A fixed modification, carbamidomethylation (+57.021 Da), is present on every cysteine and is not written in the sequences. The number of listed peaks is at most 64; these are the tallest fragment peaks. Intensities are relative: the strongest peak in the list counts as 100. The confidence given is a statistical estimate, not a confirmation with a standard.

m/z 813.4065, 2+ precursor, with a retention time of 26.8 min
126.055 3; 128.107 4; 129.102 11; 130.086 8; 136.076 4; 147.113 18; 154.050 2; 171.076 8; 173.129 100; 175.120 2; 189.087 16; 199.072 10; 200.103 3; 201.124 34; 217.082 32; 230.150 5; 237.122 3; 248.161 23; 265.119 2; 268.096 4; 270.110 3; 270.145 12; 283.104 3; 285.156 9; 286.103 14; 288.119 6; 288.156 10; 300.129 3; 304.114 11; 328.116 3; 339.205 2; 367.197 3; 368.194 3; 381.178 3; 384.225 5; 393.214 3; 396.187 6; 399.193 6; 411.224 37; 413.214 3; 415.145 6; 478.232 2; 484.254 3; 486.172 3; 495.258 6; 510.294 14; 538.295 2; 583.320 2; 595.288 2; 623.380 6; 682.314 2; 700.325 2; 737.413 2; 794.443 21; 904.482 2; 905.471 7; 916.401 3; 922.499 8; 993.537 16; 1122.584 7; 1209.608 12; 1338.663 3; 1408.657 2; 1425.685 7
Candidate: SISESEAQGNLVYTK
Confidence: very strong, 99%
PTMs: none | Mass error: +2.5 ppm | Backbone bonds with an ion: 13 of 14 | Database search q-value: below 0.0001 | Protein: Pregnancy zone protein-like (PZP, A0ABI7YCX2) | Species: Felis catus
Assignments: 173.129 -> a2, 411.224 -> y3, 201.124 -> b2, 217.082 -> int. SE, 248.161 -> y2, 794.443 -> y7, 147.113 -> y1, 189.087 -> int. SE-CO, 993.537 -> y9, 510.294 -> y4, 286.103 -> int. SES-H2O, 270.145 -> b3-H2O, 1209.608 -> y11, 304.114 -> int. SES, 129.102 -> y1-H2O, 288.156 -> b3, 199.072 -> int. SE-H2O, 285.156 -> int. GNL, 130.086 -> y1-NH3, 922.499 -> y8, 1425.685 -> y13, 1122.584 -> y10, 905.471 -> y8-NH3, 623.380 -> y5, 399.193 -> b4-H2O, 288.119 -> int. SEA, 384.225 -> int. GNLV, 230.150 -> y2-H2O, 136.076 -> imm Y, 237.122 -> int. YT-CO, 1338.663 -> y12, 413.214 -> int. QGNL, 393.214 -> y3-H2O, 270.110 -> int. SEA-H2O, 300.129 -> int. QGN, 200.103 -> int. AQ, 737.413 -> y6, 265.119 -> int. YT, 1408.657 -> y13-NH3, 904.482 -> y8-H2O

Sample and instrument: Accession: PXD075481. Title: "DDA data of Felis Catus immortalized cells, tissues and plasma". Organism: Felis catus. The enzyme used for digestion was trypsin. Peptides were fragmented with HCD and the spectra were recorded on Q Exactive HF.